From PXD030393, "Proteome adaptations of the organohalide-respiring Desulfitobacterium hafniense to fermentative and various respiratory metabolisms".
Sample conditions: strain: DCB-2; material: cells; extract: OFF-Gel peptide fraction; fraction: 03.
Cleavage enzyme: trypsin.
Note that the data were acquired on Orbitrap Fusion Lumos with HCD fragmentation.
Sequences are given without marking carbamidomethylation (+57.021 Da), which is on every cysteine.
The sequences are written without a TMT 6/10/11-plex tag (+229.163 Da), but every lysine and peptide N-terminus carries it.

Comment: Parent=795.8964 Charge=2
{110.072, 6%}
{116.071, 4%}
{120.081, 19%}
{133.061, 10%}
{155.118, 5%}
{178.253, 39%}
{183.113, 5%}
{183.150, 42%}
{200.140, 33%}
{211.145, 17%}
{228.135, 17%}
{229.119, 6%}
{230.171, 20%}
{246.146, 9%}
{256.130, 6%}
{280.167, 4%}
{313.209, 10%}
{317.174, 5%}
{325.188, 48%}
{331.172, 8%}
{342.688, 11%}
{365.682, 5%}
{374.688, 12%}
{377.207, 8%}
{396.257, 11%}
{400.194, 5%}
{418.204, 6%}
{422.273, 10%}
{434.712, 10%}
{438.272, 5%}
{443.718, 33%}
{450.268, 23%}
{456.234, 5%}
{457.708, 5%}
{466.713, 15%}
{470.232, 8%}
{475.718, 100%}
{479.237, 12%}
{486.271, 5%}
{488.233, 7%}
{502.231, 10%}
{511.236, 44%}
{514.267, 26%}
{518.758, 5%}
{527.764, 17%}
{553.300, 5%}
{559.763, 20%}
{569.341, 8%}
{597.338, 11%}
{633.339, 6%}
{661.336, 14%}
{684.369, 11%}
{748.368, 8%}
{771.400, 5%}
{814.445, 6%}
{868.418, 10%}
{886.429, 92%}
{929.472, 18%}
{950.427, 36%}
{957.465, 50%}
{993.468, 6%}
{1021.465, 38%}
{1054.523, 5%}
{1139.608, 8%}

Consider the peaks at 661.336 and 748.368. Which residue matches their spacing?
The gap amounts to 87.032; the matching residue is serine (S) at residue mass 87.032.

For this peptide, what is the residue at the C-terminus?
Asparagine (N).

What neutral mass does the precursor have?
1589.778 Da, the result of (m/z minus 1.00728) times 2.

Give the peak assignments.
133.061 = y1 +N; 246.146 = y2 +L; 377.207 = b1 +M(+15.99); 514.267 = b2 +H; 661.336 = b3 +F; 748.368 = b4 +S; 950.427 = b6 +SD; 475.718 = b6^2+; 1021.465 = b7 +A; 511.236 = b7^2+; 559.763 = b8^2+ +P; 228.135 = y2-H2O; 229.119 = y2-NH3; 553.300 = y5-NH3; 450.268 = b2-CH4SO; 597.338 = b3-CH4SO; 684.369 = b4-CH4SO; 771.400 = b5-CH4SO; 886.429 = b6-CH4SO; 466.713 = b6-H2O^2+; 957.465 = b7-CH4SO; 502.231 = b7-H2O^2+; 1054.523 = b8-CH4SO; 486.271 = a2; 633.339 = a3; 993.468 = a7; 325.188 = internal PIN; 438.272 = internal PINL; 110.072 = imm H; 120.081 = imm F; 230.171 = intact tag

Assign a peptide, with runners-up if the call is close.
1) M(+15.99)HFSSDAPINLN [secure, 98%]

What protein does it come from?
Chaperone protein HtpG (htpG, Q24VT7), residues 252 to 263.

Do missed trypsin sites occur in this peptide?
No, none.

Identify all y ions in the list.
y1 and y2.